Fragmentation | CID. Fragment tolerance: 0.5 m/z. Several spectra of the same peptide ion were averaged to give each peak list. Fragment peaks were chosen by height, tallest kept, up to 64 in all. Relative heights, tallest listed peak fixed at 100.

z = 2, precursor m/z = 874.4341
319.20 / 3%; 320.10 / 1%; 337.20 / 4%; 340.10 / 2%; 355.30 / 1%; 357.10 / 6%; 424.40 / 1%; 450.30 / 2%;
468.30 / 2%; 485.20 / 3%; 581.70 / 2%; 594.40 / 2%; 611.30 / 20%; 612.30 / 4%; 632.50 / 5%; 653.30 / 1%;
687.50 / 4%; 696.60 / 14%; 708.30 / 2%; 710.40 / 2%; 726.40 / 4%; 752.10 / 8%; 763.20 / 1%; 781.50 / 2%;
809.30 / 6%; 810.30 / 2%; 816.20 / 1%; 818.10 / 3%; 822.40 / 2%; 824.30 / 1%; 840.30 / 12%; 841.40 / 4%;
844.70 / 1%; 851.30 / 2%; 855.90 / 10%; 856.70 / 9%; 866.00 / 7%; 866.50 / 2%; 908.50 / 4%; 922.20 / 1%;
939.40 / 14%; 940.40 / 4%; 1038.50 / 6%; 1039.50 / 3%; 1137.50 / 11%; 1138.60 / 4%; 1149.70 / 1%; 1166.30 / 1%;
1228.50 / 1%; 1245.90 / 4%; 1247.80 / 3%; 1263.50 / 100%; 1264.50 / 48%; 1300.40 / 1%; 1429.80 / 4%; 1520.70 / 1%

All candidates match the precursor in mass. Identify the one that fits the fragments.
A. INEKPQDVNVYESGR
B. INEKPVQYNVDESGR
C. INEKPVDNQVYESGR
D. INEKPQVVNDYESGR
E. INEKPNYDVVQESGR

D
Tally of matched b and y ions: 16 for A, 13 for B, 15 for C, 20 for D and 11 for E.

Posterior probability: 0.99
Marked peaks: 1263.50 (y11), 1264.50 (y11 M+1), 611.30 (y5), 696.60 (y12 2+), 939.40 (y8), 840.30 (y7), 1137.50 (b10), 809.30 (b7), 357.10 (b3), 1038.50 (y9), 632.50 (y11 2+), 1429.80 (b12), 1138.60 (b10 M+1), 612.30 (y5 M+1), 726.40 (y6), 940.40 (y8 M+1), 908.50 (b8), 687.50 (y12-H2O 2+), 841.40 (y7 M+1), 818.10 (y14 2+), 319.20 (y3), 485.20 (b4), 1039.50 (y9 M+1), 822.40 (y7-H2O), 810.30 (b7 M+1), 710.40 (b6)